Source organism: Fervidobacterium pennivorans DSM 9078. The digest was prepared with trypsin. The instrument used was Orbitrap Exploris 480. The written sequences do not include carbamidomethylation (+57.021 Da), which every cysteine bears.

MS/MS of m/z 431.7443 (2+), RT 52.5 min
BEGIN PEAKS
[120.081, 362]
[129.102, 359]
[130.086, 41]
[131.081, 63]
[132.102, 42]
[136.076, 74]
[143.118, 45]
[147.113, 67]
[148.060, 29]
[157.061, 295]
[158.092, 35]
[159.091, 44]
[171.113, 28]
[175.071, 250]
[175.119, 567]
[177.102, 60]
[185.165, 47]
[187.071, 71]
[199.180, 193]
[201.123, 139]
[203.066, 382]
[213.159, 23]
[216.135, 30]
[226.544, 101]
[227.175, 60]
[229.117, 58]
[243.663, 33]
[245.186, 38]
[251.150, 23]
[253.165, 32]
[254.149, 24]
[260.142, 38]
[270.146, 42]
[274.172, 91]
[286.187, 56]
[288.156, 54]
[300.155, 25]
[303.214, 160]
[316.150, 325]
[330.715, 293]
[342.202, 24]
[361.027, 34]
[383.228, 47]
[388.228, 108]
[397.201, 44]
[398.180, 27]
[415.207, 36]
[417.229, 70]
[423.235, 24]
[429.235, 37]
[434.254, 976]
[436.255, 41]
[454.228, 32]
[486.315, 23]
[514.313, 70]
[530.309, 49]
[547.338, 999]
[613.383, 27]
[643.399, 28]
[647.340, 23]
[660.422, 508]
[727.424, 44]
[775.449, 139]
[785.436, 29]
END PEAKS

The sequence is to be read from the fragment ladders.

A precursor at m/z 431.7443 with charge 2+ means a neutral mass of 861.474 Da.

y series, C-terminal end first, starting from the mass of water plus a proton (19.018):
y1 175.119: +156.101 = R
y2 303.214: +128.095 = K
y3 434.254: +131.040 = M
y4 547.338: +113.084 = L/I
y5 660.422: +113.084 = L/I
y6 775.449: +115.027 = D
From the end of the y ladder to the whole peptide (MH+): 87.03 = S

Stepping through the b ions from the N-terminus, beginning from a proton (1.007):
b2 203.066: +202.059 = perhaps A + M, or D + S (order unknown)
b3 316.150: +113.084 = L/I
b4 429.235: +113.085 = L/I
MH+ minus water minus the last b ion: 415.24 = residues not identified by this step

The peptide SDLIMKR is the match, with a theoretical mass of 861.474 Da. These steps cannot tell L from I.

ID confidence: confident
Fragment assignments: {"158.092": "y1-17", "175.071": "a2", "175.119": "y1", "199.180": "int LI-28", "201.123": "int DL-28", "203.066": "b2", "227.175": "int LI", "229.117": "int DL", "260.142": "int MK", "274.172": "y4^2", "286.187": "y2-17", "288.156": "a3", "303.214": "y2", "316.150": "b3", "330.715": "y5^2", "342.202": "int DLI", "388.228": "y6^2", "417.229": "y3-17", "423.235": "precursor-17^2", "429.235": "b4", "434.254": "y3", "530.309": "y4-17", "547.338": "y4", "643.399": "y5-17", "660.422": "y5", "775.449": "y6"}